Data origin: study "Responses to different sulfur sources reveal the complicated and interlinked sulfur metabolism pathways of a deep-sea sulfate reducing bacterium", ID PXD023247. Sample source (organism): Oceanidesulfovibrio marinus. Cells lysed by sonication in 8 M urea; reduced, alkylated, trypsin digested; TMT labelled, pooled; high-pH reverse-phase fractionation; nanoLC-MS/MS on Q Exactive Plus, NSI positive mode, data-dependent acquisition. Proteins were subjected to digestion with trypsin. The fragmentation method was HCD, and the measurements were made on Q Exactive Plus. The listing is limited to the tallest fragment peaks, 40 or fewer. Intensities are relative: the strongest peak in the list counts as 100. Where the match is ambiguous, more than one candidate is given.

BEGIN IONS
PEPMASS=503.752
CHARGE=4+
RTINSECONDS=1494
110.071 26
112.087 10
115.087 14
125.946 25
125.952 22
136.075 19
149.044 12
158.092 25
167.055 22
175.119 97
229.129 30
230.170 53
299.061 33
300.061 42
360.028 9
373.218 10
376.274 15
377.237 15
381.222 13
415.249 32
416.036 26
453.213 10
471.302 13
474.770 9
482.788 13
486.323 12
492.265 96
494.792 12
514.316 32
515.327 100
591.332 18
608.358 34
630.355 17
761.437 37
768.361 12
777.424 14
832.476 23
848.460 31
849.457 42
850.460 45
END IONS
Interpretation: [+229.1629]-GQVLDYAMHHEEPTR
Assignment confidence: 90%
Could also be: nothing close
Mods: a TMT 6/10/11-plex tag on the N-terminus | Molecular formula: C84[13C]4H135N24[15N]O27S | Matched intensity: 30% | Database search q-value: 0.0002 | Source protein: AmmeMemoRadiSam system protein B (amrB, A0A6P1ZGF9) | Residues: 401-415 | Order taken from the database: G1-Q2, L4-M8, H10-E12, P13-T14
Marked peaks: 110.071 is immonium H; 112.087 is immonium R-NH3; 136.075 is immonium Y; 158.092 is y1-NH3; 175.119 is y1; 230.170 is tag ion; 373.218 is y3; 415.249 is b2; 453.213 is y7++; 486.323 is a3; 514.316 is b3; 768.361 is y6